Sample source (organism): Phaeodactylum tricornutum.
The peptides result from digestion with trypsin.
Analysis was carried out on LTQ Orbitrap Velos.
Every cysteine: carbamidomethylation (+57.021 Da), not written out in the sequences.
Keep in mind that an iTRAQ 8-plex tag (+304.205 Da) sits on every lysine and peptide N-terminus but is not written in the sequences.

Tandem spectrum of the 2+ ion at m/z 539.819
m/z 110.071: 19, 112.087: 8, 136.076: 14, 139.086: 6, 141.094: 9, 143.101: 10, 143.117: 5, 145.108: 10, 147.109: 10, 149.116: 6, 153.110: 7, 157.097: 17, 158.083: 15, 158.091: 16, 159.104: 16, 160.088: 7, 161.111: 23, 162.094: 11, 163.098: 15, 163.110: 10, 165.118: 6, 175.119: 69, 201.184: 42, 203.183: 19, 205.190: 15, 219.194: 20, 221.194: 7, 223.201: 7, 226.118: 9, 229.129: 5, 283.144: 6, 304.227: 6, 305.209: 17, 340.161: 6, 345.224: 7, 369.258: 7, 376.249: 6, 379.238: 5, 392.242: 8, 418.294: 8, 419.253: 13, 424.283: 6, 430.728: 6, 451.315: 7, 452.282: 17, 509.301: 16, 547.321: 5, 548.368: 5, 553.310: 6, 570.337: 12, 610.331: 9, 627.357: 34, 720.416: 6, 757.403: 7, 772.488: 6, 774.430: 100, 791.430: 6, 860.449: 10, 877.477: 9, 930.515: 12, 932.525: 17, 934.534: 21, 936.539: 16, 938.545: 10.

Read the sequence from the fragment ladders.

A neutral mass of 1077.623 Da follows from the precursor at m/z 539.819 with charge 2+.

The y series goes from the C-terminus, and its starting value is water plus a proton (19.018):
y1 175.119: +156.101 = R
y3 345.224: +170.105 = possibly A + V, or G + L/I
y5 570.337: +225.113 = possibly P + Q
y6 627.357: +57.020 = G
Going from the last y ion to the whole peptide (MH+): 451.27 = F with the terminal +304.21

b ladder, read from the N-terminal end, beginning with a proton (1.007):
b1 452.282: +451.275 = F with the terminal +304.21
b2 509.301: +57.019 = G
b? 791.430: +282.129 = a stretch of undetermined residues
The last b ion falls 269.19 short of MH+ minus water, which corresponds to possibly L/I + R

Given the precursor mass, the b ion at 791.430 and the y ion at 345.224 break bonds that are 57.02 apart: G
Given the precursor mass, the b ion at 791.430 and the y ion at 175.119 break bonds that are 113.09 apart: L/I

Sequence with mass gaps: FG[225.113]GLR. L is written for L/I.

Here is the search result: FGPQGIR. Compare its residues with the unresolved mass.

225.113 = PQ (calculated 225.111)
The peptide's calculated mass is 1077.624 Da.

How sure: very high, 98%
Peak annotations: imm(R-17) (112.087), y1-17 (158.091), y1 (175.119), int(GPQG) (340.161), y3 (345.224), a1 (424.283), b1 (452.282), b2 (509.301), y5-17 (553.310), y5 (570.337), y6-17 (610.331), y6 (627.357), b5 (791.430)